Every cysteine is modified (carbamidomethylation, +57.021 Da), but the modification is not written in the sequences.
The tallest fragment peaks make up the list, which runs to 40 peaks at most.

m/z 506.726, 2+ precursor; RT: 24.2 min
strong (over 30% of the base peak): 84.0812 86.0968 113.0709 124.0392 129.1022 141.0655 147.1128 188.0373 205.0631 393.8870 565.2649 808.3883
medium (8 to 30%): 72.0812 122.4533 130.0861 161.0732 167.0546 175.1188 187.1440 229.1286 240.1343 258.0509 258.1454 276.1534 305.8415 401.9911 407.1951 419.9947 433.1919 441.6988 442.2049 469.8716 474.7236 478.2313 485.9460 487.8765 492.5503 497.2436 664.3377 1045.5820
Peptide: GM[Oxidation]GSVSAMEK [99%]
Elemental formula: C39H69N11O16S2
Matched intensity: 46%
Cleavages seen: 7 of 9
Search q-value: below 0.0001
From protein: Inosine-5'-monophosphate dehydrogenase (guaB, A0ABM5M3C1)
Residues: 390-399
Species: Bacillus atrophaeus
Neutral mass: 1011.437 Da
Residues whose order the peaks leave open: G1-M2, G3-S4
Assignments:
808.3883  y8
565.2649  y5
129.1022  y1-H2O
84.0812  immonium K-NH3
205.0631  b2
147.1128  y1
141.0655  b2-CH4SO
72.0812  immonium V
407.1951  y3
478.2313  y4
258.1454  y2-H2O
474.7236  parent-CH4SO++
664.3377  y6
130.0861  y1-NH3
276.1534  y2

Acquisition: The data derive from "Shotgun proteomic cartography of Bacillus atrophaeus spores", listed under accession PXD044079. Sampled organism(s): Bacillus atrophaeus ATCC 9372. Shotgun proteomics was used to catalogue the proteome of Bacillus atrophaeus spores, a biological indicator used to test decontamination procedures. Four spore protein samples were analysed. Recorded for this sample: strain: ATCC 9372; material: spores; extract: SDS-PAGE single band, trypsin digest. Proteins were proteolysed with trypsin. MS/MS acquired on Q Exactive HF.